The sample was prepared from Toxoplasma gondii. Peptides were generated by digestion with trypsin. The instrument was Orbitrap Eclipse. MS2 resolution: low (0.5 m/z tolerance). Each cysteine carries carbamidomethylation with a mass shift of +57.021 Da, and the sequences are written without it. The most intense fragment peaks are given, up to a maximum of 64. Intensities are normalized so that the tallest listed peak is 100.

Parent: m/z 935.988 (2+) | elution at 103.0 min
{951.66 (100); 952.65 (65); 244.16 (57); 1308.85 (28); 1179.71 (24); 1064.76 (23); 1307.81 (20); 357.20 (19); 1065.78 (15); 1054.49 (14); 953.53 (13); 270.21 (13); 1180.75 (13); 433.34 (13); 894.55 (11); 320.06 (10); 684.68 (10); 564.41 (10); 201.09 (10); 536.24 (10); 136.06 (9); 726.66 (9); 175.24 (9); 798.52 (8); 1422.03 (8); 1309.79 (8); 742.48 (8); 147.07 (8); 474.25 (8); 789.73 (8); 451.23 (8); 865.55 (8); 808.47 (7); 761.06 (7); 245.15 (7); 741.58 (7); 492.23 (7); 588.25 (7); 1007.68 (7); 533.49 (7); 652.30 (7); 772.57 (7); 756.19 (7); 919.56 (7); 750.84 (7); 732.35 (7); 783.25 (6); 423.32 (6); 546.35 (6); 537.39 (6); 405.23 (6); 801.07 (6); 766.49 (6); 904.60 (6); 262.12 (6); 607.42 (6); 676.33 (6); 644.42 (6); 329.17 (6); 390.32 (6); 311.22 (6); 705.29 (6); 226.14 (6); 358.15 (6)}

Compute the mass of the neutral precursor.
M = (m/z − 1.00728) × 2 = 1869.961 Da.

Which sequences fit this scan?
LSSYLQDIPLGFFQSR
ID confidence: 99%
Other candidates: -

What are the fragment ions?
immonium Y (136.06), y1 (175.24), b2 (201.09), y2-18 (244.16), y2 (262.12), b3-18 (270.21), y3 (390.32), a4 (423.32), b4-18 (433.34), b4 (451.23), y4 (537.39), b5-18 (546.35), b5 (564.41), y6 (741.58), y8 (951.66), y8 M+1 (952.65), y9 (1064.76), y9 M+1 (1065.78), y10 (1179.71), y10 M+1 (1180.75), y11 (1307.81)

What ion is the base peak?
The peak at m/z 951.66 is the ion y8, which here means the last 8 residues (PLGFFQSR), charge 1+.